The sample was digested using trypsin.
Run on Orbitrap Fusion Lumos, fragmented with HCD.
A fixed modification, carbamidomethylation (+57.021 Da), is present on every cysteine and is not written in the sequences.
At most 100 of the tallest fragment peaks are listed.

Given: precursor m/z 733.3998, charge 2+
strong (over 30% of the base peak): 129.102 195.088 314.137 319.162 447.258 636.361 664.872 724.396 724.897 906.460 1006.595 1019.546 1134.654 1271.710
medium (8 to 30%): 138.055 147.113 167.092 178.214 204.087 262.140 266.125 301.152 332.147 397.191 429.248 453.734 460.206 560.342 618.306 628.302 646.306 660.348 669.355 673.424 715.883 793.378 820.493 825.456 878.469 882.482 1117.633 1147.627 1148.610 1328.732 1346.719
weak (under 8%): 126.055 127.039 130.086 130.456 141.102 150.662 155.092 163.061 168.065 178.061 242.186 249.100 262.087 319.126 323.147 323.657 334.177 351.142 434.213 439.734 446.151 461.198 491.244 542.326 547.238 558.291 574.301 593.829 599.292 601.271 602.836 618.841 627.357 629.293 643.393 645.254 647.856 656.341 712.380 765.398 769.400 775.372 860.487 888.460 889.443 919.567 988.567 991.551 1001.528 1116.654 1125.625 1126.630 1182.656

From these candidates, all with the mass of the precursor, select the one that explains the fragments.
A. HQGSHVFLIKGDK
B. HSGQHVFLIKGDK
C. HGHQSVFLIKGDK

HGHQSVFLIKGDK, option C. b and y ions matched in the spectrum: 23 for A, 21 for B and 27 for C.

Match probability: 0.99
Peak assignments:
| m/z | ion |
|---|---|
| 129.102 | y1-H2O |
| 130.086 | y1-NH3 |
| 147.113 | y1 |
| 167.092 | a2 |
| 195.088 | b2 |
| 242.186 | int IK |
| 262.140 | y2 |
| 266.125 | int HQ |
| 301.152 | y3-H2O |
| 314.137 | b3-H2O |
| 319.162 | y3 |
| 323.147 | int GHQ |
| 323.657 | b6(2+) |
| 332.147 | b3 |
| 334.177 | int SVF |
| 397.191 | b7(2+) |
| 429.248 | y4-H2O |
| 447.258 | y4 |
| 453.734 | b8(2+) |
| 460.206 | b4 |
| 542.326 | y5-H2O |
| 547.238 | b5 |
| 560.342 | y5 |
| 593.829 | b11-H2O(2+) |
| 602.836 | b11(2+) |
| 627.357 | y11-H2O(2+) |
| 628.302 | b6-H2O |
| 636.361 | y11(2+) |
| 646.306 | b6 |
| 660.348 | b12(2+) |
| 664.872 | y12(2+) |
| 673.424 | y6 |
| 724.396 | precursor-H2O(2+) |
| 724.897 | precursor-H2O(2+) isotope |
| 775.372 | b7-H2O |
| 793.378 | b7 |
| 820.493 | y7 |
| 878.469 | a8 |
| 906.460 | b8 |
| 919.567 | y8 |
| 991.551 | a9 |
| 1001.528 | b9-H2O |
| 1006.595 | y9 |
| 1019.546 | b9 |
| 1117.633 | y10-NH3 |
| 1134.654 | y10 |
| 1271.710 | y11 |
| 1328.732 | y12 |